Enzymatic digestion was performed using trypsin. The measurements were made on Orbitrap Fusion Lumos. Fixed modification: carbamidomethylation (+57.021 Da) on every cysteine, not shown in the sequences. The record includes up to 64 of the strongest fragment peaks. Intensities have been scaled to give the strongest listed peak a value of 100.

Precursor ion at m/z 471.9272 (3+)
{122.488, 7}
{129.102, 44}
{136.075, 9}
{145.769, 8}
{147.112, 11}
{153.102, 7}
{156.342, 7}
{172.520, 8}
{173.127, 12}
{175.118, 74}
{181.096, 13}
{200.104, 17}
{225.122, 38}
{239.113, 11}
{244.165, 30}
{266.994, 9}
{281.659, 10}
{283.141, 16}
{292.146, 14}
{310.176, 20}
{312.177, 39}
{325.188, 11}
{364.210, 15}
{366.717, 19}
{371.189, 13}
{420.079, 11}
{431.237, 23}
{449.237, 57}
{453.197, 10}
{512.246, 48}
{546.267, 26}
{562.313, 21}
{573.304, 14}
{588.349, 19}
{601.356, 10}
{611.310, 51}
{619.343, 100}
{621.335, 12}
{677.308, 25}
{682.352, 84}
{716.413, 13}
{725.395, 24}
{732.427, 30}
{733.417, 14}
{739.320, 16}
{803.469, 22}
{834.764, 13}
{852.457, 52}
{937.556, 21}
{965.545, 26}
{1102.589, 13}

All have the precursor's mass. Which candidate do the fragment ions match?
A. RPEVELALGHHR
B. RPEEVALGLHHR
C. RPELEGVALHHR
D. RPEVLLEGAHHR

B - RPEEVALGLHHR.

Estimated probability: 99%
Labelled peaks:
- y1, 175.118
- y2, 312.177
- y3, 449.237
- y3 2+, 225.122
- y5, 619.343
- y5 2+, 310.176
- y6, 732.427
- y6 2+, 366.717
- y7, 803.469
- b4, 512.246
- b5, 611.310
- b6, 682.352
- b8, 852.457
- b9, 965.545
- b10, 1102.589